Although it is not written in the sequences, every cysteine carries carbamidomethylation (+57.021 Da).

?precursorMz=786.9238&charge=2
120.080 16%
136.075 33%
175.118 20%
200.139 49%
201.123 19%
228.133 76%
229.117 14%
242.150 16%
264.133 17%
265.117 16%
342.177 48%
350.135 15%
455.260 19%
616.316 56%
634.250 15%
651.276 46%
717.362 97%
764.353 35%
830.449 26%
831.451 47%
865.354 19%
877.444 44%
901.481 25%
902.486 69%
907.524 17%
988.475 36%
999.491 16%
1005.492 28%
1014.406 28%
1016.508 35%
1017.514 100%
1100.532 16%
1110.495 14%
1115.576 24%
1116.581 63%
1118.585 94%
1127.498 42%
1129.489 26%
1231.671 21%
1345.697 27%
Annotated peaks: 200.139 -> a2, 228.133 -> b2, 342.177 -> b3, 455.260 -> b4, 634.250 -> y5-NH3, 651.276 -> y5, 764.353 -> y6, 877.444 -> y7, 988.475 -> y8-NH3, 1005.492 -> y8, 1118.585 -> y9, 1231.671 -> y10, 1345.697 -> y11
Suggested sequence: NLNIIQLIW[+31.9898]NDGK
Confidence: highly likely
Other contenders: n/a
Modified residues: dioxidation on W9
Theoretical neutral mass: 1571.8308 Da
Error: +1.5 ppm
Explained intensity: 38%
Bond coverage: 7 of 12
Stretches of unproven order: N1-L2, W9-K13

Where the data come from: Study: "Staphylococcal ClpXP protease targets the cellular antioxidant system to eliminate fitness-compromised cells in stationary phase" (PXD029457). Organism(s): Staphylococcus aureus. The digestion used trypsin. The measurements were made on Orbitrap Fusion Lumos.